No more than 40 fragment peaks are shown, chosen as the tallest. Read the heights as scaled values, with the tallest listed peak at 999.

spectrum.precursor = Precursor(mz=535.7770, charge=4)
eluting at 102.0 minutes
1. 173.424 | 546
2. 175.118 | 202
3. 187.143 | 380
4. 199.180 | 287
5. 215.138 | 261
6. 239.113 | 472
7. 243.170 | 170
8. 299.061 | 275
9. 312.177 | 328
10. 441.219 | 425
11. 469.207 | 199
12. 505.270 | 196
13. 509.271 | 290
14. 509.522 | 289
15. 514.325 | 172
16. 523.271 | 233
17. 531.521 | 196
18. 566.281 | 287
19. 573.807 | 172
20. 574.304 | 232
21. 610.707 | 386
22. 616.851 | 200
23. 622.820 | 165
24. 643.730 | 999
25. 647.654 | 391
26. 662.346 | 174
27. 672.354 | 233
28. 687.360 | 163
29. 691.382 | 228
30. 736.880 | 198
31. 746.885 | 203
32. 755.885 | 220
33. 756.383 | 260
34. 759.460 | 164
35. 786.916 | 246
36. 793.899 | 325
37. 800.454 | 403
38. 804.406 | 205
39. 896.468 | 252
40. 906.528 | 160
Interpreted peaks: y1 +R at 175.118, y2 +H at 312.177, y3 +E at 441.219, y7 at 896.468, y8^2 +I at 505.270, y9^2 +H at 573.807, y13^2 at 786.916, b2 +TH at 239.113, b4 +ET at 469.207, b10^2 at 566.281, b11^2 +I at 622.820, b12^2 +V at 672.354, b13^2 +E at 736.880, b14^2 +N at 793.899, prec-NH3^4 at 531.521, y9^2 M+1 at 574.304
Proposed sequence: THETVNQALHIVENLEHR, probability 0.99
Mods: none
Formula: C91H146N30O30
Precursor mass error: -1.5 ppm
Organism: Enterocloster hominis
Precursor neutral mass: 2139.079 Da
Residues whose order the peaks leave open: T1-H2, E3-T4, N6-L9

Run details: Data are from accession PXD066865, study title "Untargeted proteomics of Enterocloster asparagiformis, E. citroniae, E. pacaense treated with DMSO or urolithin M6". The protein sample was treated with trypsin for digestion. Analysis was carried out on Orbitrap Fusion.